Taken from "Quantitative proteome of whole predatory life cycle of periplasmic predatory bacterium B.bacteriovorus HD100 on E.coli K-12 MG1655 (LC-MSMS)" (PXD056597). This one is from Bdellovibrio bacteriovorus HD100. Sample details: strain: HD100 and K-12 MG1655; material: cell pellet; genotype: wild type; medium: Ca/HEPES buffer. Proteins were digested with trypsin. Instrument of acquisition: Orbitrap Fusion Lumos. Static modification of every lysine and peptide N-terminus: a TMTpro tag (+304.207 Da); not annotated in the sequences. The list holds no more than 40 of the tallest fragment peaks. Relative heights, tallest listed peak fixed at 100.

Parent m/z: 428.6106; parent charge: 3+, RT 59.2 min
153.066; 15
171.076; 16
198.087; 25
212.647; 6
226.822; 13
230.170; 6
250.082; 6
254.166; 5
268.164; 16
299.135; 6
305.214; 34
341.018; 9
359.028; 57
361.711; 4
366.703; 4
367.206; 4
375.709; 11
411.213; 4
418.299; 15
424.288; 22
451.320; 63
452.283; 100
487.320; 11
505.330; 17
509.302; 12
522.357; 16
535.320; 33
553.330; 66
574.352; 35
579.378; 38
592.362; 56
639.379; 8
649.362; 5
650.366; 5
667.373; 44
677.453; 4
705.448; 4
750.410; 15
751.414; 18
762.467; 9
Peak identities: 451.320: y1, 522.357: y2, 579.378: y3, 418.299: b1, 505.330: b2, 592.362: b3, 705.448: b4, 762.467: b5, 487.320: b2-H2O, 574.352: b3-H2O, 677.453: a4, 305.214: cleaved tag
Interpretation: LSSLGAK, 0.98
Mods: only the fixed ones; Calculated monoisotopic mass: 1282.8106 Da; Intensity explained: 36%; Bonds covered: 6 of 6; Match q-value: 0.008; From protein: UDP-N-acetylglucosamine 1-carboxyvinyltransferase (murA, Q6MRK7); Observed mass: 1282.810 Da